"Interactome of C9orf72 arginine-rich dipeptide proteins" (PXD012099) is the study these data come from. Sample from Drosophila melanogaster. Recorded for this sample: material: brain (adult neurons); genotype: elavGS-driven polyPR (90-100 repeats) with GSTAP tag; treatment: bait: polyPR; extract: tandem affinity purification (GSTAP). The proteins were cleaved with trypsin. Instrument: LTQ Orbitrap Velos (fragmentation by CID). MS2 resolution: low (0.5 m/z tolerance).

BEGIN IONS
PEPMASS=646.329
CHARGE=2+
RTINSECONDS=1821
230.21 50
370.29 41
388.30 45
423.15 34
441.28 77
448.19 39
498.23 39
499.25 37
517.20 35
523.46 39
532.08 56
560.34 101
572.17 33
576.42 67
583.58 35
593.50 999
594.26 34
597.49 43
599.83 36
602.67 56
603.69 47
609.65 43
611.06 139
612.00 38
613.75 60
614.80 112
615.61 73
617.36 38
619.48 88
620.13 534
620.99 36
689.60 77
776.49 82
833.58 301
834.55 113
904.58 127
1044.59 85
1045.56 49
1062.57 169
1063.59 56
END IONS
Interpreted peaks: 230.21 b2 | 370.29 b4-H2O | 388.30 b4 | 441.28 b5-H2O | 532.08 y11++ | 576.42 y5 | 689.60 y6 | 776.49 y7 | 833.58 y8 | 834.55 y8 iso1 | 904.58 y9 | 1044.59 y11-H2O | 1062.57 y11 | 1063.59 y11 iso1
Peptide matches:
1. [Carbamidomethyl]-TAGTAGSIQDSVK [55%]
2. anything else [45%]
Observed mass: 1290.643 Da